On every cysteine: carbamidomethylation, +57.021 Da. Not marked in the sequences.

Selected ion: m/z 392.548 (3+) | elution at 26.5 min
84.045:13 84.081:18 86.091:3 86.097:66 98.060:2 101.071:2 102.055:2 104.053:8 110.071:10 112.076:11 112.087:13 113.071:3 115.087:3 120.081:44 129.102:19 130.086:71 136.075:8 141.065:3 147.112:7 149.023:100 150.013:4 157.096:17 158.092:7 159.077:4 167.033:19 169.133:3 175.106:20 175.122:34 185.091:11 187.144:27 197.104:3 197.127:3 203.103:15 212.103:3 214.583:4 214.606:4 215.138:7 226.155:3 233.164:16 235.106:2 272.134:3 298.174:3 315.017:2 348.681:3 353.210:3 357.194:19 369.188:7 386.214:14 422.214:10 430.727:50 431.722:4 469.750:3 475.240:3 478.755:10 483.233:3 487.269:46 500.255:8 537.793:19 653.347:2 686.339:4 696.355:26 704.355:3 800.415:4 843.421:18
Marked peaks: 86.097 is immonium L/I, 112.087 is immonium R-NH3, 120.081 is immonium F, 158.092 is y1-NH3, 175.106 is a2, 175.122 is y1, 185.091 is b2-H2O, 187.144 is internal TL-CO, 197.127 is internal TL-H2O, 203.103 is b2, 212.103 is internal NP, 215.138 is internal TL, 272.134 is y2-NH3, 298.174 is b3-H2O, 348.681 is y6-NH3²⁺, 357.194 is y6²⁺, 369.188 is y3-NH3, 386.214 is y3, 422.214 is y7-NH3²⁺, 430.727 is y7²⁺, 475.240 is internal FGRN, 478.755 is y8-NH3²⁺, 483.233 is y4-NH3, 487.269 is y8²⁺, 500.255 is y4, 537.793 is y9²⁺, 696.355 is y6-NH3, 843.421 is y7-NH3
Plausible peptides:
1) TTLFGRNPNR | 99%
Mods: none | Calculated monoisotopic mass: 1174.6207 Da | Intensity explained: 56% | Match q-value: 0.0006 | From protein: V-type proton ATPase subunit E (DPMN_054015, A0A9D4HSQ5) | Position in protein: 215-224 | Protein's organism: Dreissena polymorpha | Residues the ladder does not order: G5-R6, P8-N9

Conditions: Sample from Dreissena polymorpha. The digestion used trypsin. Measurements were performed with Q Exactive HF as the instrument.